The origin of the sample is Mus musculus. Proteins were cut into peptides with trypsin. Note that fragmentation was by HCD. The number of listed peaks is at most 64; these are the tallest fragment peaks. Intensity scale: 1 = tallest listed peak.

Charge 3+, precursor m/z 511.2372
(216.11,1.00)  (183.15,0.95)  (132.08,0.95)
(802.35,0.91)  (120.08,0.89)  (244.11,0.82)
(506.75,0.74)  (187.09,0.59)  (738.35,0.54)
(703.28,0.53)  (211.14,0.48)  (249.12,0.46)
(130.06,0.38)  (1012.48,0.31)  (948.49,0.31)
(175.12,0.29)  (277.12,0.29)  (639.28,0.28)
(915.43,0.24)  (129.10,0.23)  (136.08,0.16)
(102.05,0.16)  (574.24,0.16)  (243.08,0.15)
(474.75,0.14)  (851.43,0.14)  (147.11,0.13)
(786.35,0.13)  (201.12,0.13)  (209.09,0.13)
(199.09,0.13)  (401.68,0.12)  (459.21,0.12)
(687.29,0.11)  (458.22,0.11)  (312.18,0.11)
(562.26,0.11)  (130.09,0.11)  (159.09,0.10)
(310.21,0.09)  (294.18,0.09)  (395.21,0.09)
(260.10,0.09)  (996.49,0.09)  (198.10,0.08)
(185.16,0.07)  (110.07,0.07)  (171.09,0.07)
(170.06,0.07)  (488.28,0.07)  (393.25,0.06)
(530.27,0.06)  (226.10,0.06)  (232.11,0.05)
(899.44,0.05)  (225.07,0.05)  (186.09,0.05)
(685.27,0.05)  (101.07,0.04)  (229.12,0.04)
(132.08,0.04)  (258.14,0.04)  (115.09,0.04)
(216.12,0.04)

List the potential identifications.
GWFEPIVEDM(ox)HR 99%

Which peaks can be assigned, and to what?
y1 (175.12), y2 (312.18), y3 (459.21), y4 (574.24), y5 (703.28), y6 (802.35), y6^2 (401.68), y7 (915.43), y7^2 (458.22), y8 (1012.48), y8^2 (506.75), b2 (244.11), y3-CH4SO (395.21), y5-CH4SO (639.28), y5-H2O (685.27), y6-CH4SO (738.35), y7-CH4SO (851.43), y8-CH4SO (948.49), y8-CH4SO^2 (474.75), y9-H2O^2 (562.26), b2-H2O (226.10), a2 (216.11), PI-CO internal (183.15), VE-CO internal (201.12), PI internal (211.14), VE internal (229.12), FE-CO internal (249.12), FE internal (277.12), PIV internal (310.21), imm. E (102.05), imm. H (110.07), imm. F (120.08), imm. W (159.09)

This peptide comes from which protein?
Apolipoprotein E (Apoe, P08226), residues 273 to 284.

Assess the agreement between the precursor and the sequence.
The deviation from the calculated m/z of 511.2381 is -1.8 ppm.

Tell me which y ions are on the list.
y1, y2, y3, y4, y5, y6, y7 and y8.

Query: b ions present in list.
b2.